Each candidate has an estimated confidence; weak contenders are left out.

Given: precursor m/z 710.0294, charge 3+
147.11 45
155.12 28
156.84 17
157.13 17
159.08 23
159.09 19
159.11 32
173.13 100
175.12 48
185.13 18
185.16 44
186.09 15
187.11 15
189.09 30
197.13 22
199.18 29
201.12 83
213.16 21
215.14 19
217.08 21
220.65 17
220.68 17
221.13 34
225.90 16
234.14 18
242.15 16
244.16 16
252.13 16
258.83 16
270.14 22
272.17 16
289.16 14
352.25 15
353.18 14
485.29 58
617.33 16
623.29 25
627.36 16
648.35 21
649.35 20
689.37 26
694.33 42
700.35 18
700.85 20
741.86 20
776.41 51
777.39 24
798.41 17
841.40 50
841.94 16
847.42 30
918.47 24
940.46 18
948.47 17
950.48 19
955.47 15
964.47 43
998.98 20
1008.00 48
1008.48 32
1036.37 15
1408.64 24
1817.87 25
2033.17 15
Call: LSSGTSLLDKDGIFANSTSSK
Estimated probability: 99%
Monoisotopic mass: 2127.0695 Da; Share of listed intensity explained: 34%; Bond coverage: 10 of 20; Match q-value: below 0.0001; Source protein: Unconventional myosin-IXa (MYO9A, B2RTY4); Residues: 811-831; Neutral mass: 2127.066 Da; Order not fixed by the main ion series: S3-T5, L8-I13, N16-S19
Peak annotations:
ion	m/z
y1	147.11
a2	173.13
b2	201.12
y2	234.14
b3-H2O	270.14
y6	623.29
y7	694.33
y14^2+	741.86
y15^2+	798.41
y8	841.40
y16^2+	841.94
y19-H2O^2+	955.47
y19^2+	964.47
y20-H2O^2+	998.98
y20^2+	1008.00

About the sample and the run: Taxon: Homo sapiens. Conditions of this sample: strain: HEK293; material: cell lysate; extract: GFP-Trap affinity pull-down. Digestion: trypsin. Acquisition: HCD on Q Exactive HF-X.